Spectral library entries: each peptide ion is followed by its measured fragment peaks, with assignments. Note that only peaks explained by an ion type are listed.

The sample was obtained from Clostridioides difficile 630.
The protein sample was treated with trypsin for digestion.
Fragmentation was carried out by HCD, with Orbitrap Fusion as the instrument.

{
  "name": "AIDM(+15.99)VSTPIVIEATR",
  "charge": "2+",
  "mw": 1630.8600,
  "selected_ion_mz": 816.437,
  "peaks": [[157.133, 219, "a2+"], [175.120, 568, "y1+"], [185.129, 117, "b2+"], [300.154, 359, "b3+"], [362.138, 146, "DM(+15.99)V internal"], [589.338, 196, "y5+"], [734.349, 155, "b7+"], [898.539, 869, "y8+"], [999.585, 369, "y9+"], [1086.615, 1000, "y10+"], [1185.688, 187, "y11+"]]
}
Reliability: 99%

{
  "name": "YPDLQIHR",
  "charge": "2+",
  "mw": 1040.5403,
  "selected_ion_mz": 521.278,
  "peaks": [[175.119, 962, "y1+"], [233.129, 181, "a2+"], [261.123, 127, "b2+"], [312.176, 239, "y2+"], [326.170, 126, "PDL internal"], [333.706, 120, "y5++"], [376.147, 160, "b3+"], [425.262, 270, "y3+"], [439.746, 843, "y7++"], [454.231, 97, "PDLQ internal"], [553.319, 480, "y4+"], [666.405, 683, "y5+"], [712.373, 142, "b6-H2O+"], [730.384, 94, "b6+"], [781.434, 1000, "y6+"], [878.482, 418, "y7+"]]
}
Reliability: 99%

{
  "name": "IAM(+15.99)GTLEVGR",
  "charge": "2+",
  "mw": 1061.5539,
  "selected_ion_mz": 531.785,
  "peaks": [[157.134, 204, "a2+"], [158.092, 15, "y1-NH3+"], [175.119, 49, "y1+"], [177.069, 17, "M(+15.99)G-CO internal"], [185.129, 199, "b2+"], [205.064, 96, "M(+15.99)G internal"], [215.114, 21, "y2-NH3+"], [219.080, 76, "AM(+15.99) internal"], [232.140, 111, "y2+"], [243.135, 18, "LE internal"], [268.166, 39, "b3-CH4SO+"], [276.101, 24, "AM(+15.99)G internal"], [287.172, 13, "y5++"], [288.101, 26, "M(+15.99)GT-H2O internal"], [306.112, 29, "M(+15.99)GT internal"], [314.185, 21, "y3-NH3+"], [328.690, 19, "y6-H2O++"], [331.209, 208, "y3+"], [332.165, 42, "b3+"], [357.202, 14, "y7-H2O++"], [377.150, 14, "AM(+15.99)GT internal"], [407.724, 143, "y8-CH4SO++"], [426.235, 17, "b5-CH4SO+"], [430.718, 64, "y8-H2O++"], [439.725, 34, "y8++"], [442.241, 24, "y4-H2O+"], [443.243, 127, "y9-CH4SO++"], [460.252, 242, "y4+"], [466.236, 30, "y9-H2O++"], [472.220, 17, "b5-H2O+"], [475.241, 16, "y9++"], [499.785, 53, "parent-CH4SO++"], [573.336, 310, "y5+"], [656.374, 60, "y6-H2O+"], [674.384, 183, "y6+"], [713.396, 103, "y7-H2O+"], [731.406, 1000, "y7+"], [814.443, 370, "y8-CH4SO+"], [860.430, 25, "y8-H2O+"], [878.441, 187, "y8+"], [885.480, 240, "y9-CH4SO+"], [931.467, 16, "y9-H2O+"], [949.479, 133, "y9+"]]
}
Reliability: 99%

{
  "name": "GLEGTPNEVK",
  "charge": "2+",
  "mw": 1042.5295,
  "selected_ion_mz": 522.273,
  "peaks": [[147.112, 287, "y1+"], [171.113, 534, "b2+"], [246.180, 195, "y2+"], [293.665, 108, "y5++"], [341.143, 389, "PNE internal"], [357.216, 107, "y3-H2O+"], [440.218, 338, "b5-H2O+"], [489.270, 88, "y4+"], [586.321, 1000, "y5+"], [687.374, 147, "y6+"], [726.370, 119, "y7-H2O+"], [727.356, 103, "y7-NH3+"], [744.389, 589, "y7+"], [855.422, 298, "y8-H2O+"], [873.424, 446, "y8+"]]
}
Reliability: 99%

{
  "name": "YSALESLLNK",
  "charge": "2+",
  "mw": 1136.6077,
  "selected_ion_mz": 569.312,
  "peaks": [[223.109, 1000, "a2+"], [233.093, 775, "b2-H2O+"], [251.103, 387, "b2+"], [261.157, 653, "y2+"], [304.131, 529, "b3-H2O+"], [574.362, 708, "y5+"], [703.398, 646, "y6+"], [816.478, 476, "y7+"], [887.523, 585, "y8+"], [974.559, 490, "y9+"]]
}
Reliability: 99%